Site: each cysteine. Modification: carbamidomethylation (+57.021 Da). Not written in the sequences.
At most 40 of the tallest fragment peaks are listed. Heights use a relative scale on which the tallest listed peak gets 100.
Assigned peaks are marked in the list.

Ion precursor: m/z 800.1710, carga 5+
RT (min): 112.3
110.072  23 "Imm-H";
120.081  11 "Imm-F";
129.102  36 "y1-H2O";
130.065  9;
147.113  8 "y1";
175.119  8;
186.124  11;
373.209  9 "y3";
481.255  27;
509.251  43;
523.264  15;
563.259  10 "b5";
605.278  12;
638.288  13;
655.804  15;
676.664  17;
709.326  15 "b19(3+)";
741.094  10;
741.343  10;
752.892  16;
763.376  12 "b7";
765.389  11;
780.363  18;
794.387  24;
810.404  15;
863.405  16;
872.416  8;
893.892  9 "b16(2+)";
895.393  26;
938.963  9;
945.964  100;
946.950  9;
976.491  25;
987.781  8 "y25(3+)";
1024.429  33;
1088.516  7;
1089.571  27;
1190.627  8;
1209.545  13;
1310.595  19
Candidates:
- [Gln->pyro-Glu]-QSQVHLSWSPAEDHNSPIEKYDIEFEDKEMAPEK (prob. 60%)
Precursor neutral mass: 3995.819 Da

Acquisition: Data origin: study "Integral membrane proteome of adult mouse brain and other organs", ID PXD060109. Sample species: Mus musculus. Sample conditions: genotype: wild type; material: forebrain; extract: integral membrane fraction (carbonate-extracted); time: adult. Proteolysis: trypsin.